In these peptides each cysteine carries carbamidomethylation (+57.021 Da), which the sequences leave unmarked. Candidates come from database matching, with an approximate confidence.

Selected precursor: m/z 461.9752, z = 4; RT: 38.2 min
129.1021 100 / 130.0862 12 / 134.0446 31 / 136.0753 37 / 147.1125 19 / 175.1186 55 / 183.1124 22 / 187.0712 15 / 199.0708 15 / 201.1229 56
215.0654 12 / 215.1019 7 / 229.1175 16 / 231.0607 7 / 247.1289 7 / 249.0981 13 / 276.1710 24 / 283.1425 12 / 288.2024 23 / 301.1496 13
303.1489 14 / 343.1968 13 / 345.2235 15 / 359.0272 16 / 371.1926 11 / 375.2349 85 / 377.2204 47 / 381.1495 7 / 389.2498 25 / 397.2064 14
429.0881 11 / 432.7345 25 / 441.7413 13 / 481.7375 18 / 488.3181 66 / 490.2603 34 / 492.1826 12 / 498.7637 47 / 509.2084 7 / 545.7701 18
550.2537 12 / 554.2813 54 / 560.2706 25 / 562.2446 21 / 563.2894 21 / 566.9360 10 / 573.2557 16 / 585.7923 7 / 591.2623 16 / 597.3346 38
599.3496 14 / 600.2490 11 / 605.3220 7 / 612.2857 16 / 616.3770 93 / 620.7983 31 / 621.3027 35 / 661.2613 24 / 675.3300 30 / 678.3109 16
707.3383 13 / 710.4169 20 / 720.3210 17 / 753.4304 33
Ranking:
- FKVDN[+0.9840]DENEHQLSLR | secure, 99%
Modifications: deamidation on N5; Formula: C78H121N23O29; Intensity explained: 56%; Bond coverage: 12 of 14; Organism: Homo sapiens; Observed mass: 1843.872 Da
What each peak is: 175.1186 -> y1, 288.2024 -> y2, 488.3181 -> y4, 616.3770 -> y5, 753.4304 -> y6, 377.2204 -> y6++, 441.7413 -> y7++, 498.7637 -> y8++, 563.2894 -> y9++, 620.7983 -> y10++, 678.3109 -> y11++, 276.1710 -> b2, 375.2349 -> b3, 490.2603 -> b4, 303.1489 -> b5++, 720.3210 -> b6, 599.3496 -> y5-NH3, 432.7345 -> y7-H2O++, 554.2813 -> y9-H2O++, 612.2857 -> y10-NH3++, 183.1124 -> internal LS-H2O, 201.1229 -> internal LS, 215.1019 -> internal VD, 231.0607 -> internal DN[+0.9840], 343.1968 -> internal KVD, 381.1495 -> internal NEH, 509.2084 -> internal NEHQ, 621.3027 -> y10++ 13C

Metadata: Sample source (organism): Homo sapiens. Sample details: strain: K562; treatment: none (nuclear proteome); extract: nuclear extract, FASP digest; method: label-free, SAX fractionation; fraction: SAX pH 4. The spectra were recorded with HCD fragmentation.